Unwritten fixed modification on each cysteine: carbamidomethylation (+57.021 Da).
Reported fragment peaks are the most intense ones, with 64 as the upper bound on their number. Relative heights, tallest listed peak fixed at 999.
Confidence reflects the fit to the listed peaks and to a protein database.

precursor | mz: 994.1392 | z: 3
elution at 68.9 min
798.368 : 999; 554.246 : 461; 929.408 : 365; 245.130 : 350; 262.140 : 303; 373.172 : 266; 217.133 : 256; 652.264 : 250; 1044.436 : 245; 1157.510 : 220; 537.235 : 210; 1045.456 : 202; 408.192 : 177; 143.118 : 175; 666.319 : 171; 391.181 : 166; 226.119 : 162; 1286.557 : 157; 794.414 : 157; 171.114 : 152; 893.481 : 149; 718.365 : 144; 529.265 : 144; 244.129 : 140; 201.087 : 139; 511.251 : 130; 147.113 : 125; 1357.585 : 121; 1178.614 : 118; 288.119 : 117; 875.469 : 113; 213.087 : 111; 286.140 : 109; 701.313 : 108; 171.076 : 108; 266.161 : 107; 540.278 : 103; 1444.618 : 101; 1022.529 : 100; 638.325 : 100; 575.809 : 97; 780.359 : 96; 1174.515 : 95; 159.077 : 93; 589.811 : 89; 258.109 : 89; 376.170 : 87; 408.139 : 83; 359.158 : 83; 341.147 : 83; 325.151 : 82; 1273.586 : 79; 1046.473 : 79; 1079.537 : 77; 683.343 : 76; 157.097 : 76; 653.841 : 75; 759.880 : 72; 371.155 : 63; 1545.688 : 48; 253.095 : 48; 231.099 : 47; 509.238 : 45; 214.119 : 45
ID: VADKDHKVEGVGAETSAELDMPFYEDK
Estimated probability: 99%
Alternative assignments: none
Elemental formula: C129H198N32O47S
Theoretical neutral mass: 2979.3808 Da
Precursor mass error: +5.0 ppm
Bonds covered: 23 of 26
Taxon: Felis catus
Neutral mass: 2979.396 Da
Order taken from the database: V1-A2, K4-D5, G12-A13
Fragment assignments: 798.37 y(6)+ | 554.25 y(4)+ | 929.41 y(7)+ | 245.13 internal PF | 262.14 y(2)+ | 373.17 y(3)-H2O+ | 217.13 internal PF-CO | 652.26 internal PFYED | 1044.44 y(8)+ | 1157.51 y(9)+ | 537.24 internal PFYE | 408.19 internal PFY | 143.12 a(2)+ | 666.32 b(6)+ | 391.18 y(3)+ | 1286.56 y(10)+ | 794.41 b(7)+ | 171.11 b(2)+ | 893.48 b(8)+ | 718.37 b(14)++ | 529.27 b(5)+ | 244.13 y(2)-H2O+ | 201.09 internal AE | 511.25 b(5)-H2O+ | 147.11 y(1)+ | 1357.59 y(11)+ | 1178.61 b(11)+ | 288.12 internal SAE | 875.47 b(8)-H2O+ | 213.09 internal ET-H2O | 286.14 b(3)+ | 701.31 y(5)+ | 266.16 internal HK | 540.28 b(10)++ | 1444.62 y(12)+ | 1022.53 b(9)+ | 638.33 a(6)+ | 780.36 y(6)-H2O+ | 159.08 internal SA | 589.81 b(11)++ | 258.11 internal GAE | 376.17 internal MPF | 408.14 internal YED | 359.16 internal DKD | 325.15 b(6)-NH3++ | 1079.54 b(10)+ | 157.10 internal GV | 653.84 b(13)++ | 759.88 b(15)-H2O++ | 1545.69 y(13)+ | 253.10 internal DH | 231.10 internal ET | 214.12 internal GVG

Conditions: Taxonomy: Felis catus. The protease used was trypsin. Note that the data were acquired on Q Exactive HF with HCD fragmentation.